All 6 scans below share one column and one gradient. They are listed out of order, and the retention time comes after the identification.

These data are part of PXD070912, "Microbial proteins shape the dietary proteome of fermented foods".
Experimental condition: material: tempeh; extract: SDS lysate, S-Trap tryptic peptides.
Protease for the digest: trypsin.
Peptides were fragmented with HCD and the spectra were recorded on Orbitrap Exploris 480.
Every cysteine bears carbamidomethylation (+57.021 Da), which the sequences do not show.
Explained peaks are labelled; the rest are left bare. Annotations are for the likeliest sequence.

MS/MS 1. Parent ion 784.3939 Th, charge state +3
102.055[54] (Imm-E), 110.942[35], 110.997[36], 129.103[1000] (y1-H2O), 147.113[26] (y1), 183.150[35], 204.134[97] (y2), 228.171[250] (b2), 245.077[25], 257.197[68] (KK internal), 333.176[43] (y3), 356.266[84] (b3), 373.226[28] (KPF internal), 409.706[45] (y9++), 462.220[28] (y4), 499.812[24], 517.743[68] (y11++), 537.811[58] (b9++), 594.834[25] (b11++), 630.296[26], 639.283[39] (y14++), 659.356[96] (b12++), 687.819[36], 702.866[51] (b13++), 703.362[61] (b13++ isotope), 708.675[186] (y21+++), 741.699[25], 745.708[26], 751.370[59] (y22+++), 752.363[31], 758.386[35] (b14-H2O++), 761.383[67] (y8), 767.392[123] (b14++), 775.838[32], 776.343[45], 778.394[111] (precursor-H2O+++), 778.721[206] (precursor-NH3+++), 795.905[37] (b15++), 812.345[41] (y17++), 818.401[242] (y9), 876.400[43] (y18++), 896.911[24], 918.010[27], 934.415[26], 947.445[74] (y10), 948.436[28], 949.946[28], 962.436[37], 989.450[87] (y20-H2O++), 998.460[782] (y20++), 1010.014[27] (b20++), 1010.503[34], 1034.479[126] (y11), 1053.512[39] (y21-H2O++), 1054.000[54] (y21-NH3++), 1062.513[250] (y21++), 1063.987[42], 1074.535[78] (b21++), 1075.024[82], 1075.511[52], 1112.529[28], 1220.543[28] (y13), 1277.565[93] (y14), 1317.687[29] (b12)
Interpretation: VKKPFKNTMGGESEGGGGKEEGK [secure]
tR = 31.6 min

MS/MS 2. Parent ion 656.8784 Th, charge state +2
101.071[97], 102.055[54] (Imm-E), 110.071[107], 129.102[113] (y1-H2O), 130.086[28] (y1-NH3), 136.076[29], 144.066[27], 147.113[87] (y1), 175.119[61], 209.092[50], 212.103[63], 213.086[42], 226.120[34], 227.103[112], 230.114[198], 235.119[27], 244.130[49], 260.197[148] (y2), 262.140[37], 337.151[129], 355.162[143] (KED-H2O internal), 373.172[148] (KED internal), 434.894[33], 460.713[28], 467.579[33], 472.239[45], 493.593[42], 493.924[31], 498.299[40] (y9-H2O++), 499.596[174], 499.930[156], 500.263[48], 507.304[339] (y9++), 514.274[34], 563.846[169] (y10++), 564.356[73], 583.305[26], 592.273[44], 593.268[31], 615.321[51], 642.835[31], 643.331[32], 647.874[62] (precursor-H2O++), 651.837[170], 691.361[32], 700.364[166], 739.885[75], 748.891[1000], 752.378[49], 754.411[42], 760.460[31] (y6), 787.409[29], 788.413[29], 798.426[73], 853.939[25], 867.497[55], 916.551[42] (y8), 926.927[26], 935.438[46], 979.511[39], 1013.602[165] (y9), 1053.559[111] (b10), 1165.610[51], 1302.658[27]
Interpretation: ADLPGVKKEDLK [secure]
tR = 40.3 min

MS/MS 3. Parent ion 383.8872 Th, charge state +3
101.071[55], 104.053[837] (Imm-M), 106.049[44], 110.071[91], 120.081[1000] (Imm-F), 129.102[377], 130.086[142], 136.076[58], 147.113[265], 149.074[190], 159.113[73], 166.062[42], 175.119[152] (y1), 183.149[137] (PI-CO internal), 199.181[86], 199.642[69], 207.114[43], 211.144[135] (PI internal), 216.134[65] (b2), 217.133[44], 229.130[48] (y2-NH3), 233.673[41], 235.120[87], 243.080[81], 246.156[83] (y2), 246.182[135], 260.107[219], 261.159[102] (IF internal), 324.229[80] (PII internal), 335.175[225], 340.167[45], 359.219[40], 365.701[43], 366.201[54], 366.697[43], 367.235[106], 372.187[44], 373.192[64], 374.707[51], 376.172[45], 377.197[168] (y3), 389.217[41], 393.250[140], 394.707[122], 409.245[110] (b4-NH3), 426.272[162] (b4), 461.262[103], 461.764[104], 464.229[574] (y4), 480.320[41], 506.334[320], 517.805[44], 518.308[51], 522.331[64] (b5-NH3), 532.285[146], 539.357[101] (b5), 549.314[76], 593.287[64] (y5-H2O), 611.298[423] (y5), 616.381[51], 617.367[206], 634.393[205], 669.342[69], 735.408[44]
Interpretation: SKPIIFSMAR [secure]
tR = 55.5 min

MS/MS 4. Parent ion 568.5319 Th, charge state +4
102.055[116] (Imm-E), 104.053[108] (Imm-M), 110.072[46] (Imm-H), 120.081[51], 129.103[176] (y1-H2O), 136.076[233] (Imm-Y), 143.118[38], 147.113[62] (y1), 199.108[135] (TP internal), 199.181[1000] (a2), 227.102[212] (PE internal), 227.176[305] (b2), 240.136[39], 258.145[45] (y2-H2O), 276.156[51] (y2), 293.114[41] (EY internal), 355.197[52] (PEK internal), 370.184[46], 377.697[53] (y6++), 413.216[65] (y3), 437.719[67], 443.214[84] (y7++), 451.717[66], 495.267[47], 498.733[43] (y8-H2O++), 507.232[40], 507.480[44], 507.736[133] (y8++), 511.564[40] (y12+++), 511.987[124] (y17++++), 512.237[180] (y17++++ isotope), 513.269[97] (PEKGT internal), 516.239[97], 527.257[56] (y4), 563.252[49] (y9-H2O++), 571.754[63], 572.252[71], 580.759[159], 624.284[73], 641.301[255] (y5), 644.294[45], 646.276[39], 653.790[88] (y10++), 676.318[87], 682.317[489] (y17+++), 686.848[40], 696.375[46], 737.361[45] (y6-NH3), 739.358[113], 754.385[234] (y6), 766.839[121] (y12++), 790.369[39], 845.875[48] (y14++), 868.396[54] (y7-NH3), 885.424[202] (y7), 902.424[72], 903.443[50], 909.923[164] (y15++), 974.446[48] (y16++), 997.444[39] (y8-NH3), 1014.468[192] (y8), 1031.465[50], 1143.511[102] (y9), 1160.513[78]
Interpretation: LLPEKGTPEYEEMINNHEK [secure]
tR = 52.9 min

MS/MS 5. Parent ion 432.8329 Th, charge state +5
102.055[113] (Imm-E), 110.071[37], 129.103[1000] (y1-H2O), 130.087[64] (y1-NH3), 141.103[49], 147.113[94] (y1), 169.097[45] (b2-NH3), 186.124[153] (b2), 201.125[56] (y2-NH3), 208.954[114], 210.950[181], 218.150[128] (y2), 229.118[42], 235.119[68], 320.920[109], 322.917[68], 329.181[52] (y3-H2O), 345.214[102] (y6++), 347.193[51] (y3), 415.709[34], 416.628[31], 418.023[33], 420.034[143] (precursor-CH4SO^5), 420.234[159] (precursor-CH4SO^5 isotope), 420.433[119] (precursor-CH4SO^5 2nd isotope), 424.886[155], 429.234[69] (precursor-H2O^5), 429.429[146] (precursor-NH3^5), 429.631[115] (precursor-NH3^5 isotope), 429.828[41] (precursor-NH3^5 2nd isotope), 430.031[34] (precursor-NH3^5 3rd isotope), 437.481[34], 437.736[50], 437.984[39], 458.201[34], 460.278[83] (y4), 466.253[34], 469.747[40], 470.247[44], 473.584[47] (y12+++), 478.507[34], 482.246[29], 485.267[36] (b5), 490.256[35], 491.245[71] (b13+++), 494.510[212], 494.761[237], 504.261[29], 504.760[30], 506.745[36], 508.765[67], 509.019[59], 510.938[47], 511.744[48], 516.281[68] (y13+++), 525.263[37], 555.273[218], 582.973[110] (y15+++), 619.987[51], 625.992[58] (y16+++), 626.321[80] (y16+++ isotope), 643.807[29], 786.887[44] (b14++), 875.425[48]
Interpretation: GKVEAEKARPM[+15.9949]EETKLEAK [secure]
tR = 33.1 min

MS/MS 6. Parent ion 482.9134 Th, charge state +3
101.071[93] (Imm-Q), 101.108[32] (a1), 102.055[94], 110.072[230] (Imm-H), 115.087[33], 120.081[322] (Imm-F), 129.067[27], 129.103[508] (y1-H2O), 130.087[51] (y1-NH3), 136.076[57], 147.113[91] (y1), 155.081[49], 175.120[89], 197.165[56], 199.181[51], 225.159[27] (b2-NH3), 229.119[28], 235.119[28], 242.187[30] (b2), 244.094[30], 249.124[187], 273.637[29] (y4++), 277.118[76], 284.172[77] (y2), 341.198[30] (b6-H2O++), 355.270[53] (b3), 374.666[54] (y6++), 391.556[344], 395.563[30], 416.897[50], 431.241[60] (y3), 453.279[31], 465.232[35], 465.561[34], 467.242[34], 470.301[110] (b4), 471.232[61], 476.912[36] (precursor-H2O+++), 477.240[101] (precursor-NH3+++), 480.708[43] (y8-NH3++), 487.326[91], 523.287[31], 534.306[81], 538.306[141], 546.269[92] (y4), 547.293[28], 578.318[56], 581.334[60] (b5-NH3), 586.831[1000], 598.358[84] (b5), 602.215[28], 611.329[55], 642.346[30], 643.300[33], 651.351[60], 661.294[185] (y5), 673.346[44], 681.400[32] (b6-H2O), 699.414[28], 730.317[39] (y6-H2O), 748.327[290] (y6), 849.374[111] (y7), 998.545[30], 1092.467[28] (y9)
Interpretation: KLLDQTSDDFHK [secure]
tR = 41.4 min